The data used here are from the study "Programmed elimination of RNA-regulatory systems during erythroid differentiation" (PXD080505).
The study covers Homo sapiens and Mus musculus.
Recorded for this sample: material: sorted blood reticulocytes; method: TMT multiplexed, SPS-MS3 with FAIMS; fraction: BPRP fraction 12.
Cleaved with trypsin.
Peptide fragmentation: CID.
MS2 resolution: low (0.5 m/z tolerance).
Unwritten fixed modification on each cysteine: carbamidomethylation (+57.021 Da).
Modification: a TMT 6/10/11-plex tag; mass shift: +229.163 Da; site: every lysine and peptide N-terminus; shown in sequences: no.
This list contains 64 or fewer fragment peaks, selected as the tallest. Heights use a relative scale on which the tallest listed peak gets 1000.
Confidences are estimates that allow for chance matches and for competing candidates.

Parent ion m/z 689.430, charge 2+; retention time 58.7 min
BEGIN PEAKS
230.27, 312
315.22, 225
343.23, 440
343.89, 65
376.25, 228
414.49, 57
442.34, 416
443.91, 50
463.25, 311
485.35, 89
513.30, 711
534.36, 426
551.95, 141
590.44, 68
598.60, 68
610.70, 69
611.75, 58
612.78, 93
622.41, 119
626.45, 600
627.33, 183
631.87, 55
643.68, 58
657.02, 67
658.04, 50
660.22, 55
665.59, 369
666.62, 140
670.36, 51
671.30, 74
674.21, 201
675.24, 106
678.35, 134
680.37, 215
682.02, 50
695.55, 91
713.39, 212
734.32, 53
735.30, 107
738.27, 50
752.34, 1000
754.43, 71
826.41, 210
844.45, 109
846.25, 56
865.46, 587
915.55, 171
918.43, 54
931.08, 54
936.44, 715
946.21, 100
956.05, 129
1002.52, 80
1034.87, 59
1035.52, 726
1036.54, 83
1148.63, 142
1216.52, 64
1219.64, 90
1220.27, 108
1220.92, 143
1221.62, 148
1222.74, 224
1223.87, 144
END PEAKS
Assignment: IVAISMASK (confidence 0.99)
Modified residues: only the fixed ones | Molecular formula: C56[13C]8H114N12[15N]2O16S | Theoretical neutral mass: 1376.8467 Da | Cleavages seen: 8 of 8 | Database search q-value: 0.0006 | Neutral mass: 1376.845 Da | Order not fixed by the main ion series: none
What each peak is:
y1+	376.25
y2+	463.25
y3+	534.36
y4+	665.59
y5+	752.34
y6+	865.46
y7+	936.44
y8+	1035.52
b1+	343.23
b2+	442.34
b3+	513.30
b4+	626.45
b5+	713.39
b6+	844.45
b7+	915.55
b8+	1002.52
y5-H2O+	734.32
y5-NH3+	735.30
y7-H2O+	918.43
b6-H2O+	826.41
a1+	315.22
a3+	485.35
precursor-H2O++	680.37
b4+ 13C	627.33
y4+ 13C	666.62
y8+ 13C	1036.54